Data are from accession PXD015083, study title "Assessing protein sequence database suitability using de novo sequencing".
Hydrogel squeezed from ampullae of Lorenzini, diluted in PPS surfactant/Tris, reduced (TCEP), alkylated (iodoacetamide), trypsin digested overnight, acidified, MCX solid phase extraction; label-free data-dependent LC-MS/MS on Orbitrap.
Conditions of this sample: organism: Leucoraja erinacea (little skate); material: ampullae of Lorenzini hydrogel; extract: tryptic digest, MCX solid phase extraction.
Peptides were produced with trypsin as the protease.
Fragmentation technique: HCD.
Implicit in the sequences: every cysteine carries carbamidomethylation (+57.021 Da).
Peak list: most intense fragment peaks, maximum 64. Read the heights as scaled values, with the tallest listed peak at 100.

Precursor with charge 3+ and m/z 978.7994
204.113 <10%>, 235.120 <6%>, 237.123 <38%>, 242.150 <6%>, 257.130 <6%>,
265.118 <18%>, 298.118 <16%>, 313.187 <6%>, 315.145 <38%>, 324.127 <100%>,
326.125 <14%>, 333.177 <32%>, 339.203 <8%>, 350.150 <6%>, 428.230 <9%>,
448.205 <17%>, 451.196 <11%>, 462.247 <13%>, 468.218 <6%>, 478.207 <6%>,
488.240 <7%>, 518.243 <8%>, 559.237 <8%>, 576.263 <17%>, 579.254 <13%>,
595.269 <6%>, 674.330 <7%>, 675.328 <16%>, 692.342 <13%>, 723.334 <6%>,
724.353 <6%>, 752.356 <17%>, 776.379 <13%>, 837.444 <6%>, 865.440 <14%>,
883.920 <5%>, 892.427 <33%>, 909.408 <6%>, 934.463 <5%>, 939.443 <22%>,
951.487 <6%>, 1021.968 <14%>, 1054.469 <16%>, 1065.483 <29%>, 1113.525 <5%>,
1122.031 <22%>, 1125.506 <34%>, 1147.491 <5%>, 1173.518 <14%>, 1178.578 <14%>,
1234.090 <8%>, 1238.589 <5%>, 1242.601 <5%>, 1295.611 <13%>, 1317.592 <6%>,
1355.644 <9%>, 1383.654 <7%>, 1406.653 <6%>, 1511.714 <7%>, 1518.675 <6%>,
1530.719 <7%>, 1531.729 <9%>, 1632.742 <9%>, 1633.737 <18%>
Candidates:
  TYWQLLSGSDPLQQGIADYTVQDGEK plus a sodium ion in place of a proton (+21.982 Da), site not determined (prob. 0.90)
Source protein: Transcobalamin 1 (TCN1, A0A0B4UD87) | Neutral mass: 2933.376 Da
Ion assignments: 237.123: a2; 242.150: QL internal; 265.118: b2; 315.145: WQ internal; 333.177: y3; 339.203: PLQ internal; 350.150: YW internal; 428.230: WQL internal; 448.205: y4; 451.196: b3; 478.207: YWQ internal; 559.237: y5-NH3; 576.263: y5; 579.254: b4; 674.330: b5-H2O; 675.328: y6; 692.342: b5; 776.379: y7; 939.443: y8; 1021.968: y19^2; 1054.469: y9; 1065.483: y20^2; 1122.031: y21^2; 1125.506: y10; 1173.518: b10; 1178.578: y22^2; 1234.090: y23-NH3^2; 1238.589: y11; 1242.601: y23^2; 1295.611: y12; 1383.654: b12; 1406.653: y13-NH3; 1511.714: b13